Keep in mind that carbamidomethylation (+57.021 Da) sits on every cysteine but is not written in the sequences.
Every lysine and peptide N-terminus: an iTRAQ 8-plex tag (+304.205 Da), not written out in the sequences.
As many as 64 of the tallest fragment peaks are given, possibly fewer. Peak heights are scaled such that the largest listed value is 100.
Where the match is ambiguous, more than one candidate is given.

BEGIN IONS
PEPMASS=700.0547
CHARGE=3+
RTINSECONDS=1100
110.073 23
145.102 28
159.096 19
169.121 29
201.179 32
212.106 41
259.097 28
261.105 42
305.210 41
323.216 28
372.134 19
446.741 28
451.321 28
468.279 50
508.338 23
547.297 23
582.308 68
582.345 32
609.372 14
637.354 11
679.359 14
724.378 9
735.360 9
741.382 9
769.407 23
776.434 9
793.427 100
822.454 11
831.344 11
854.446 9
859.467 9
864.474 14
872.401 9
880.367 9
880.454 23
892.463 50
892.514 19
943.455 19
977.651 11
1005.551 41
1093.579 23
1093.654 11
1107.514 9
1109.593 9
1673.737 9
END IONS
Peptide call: YNPNVLPVQCTGK (99%)
Modifications: only the fixed ones
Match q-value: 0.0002
Species: Rattus norvegicus
Stretches of unproven order: P7-Q9
What each peak is: whole tag (305.21), y1 (451.32), b1 (468.28), y2 (508.34), y7^2+ (547.30), b2 (582.31), y3 (609.37), b3 (679.36), y4 (769.41), b4 (793.43), a5 (864.47), y5-NH3 (880.45), b5 (892.46), b6 (1005.55), y7 (1093.58)

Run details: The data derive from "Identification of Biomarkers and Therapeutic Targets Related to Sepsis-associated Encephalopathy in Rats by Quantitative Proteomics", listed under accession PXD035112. The analysed material came from Rattus norvegicus. Cleaved with trypsin. Instrument of acquisition: TripleTOF 5600.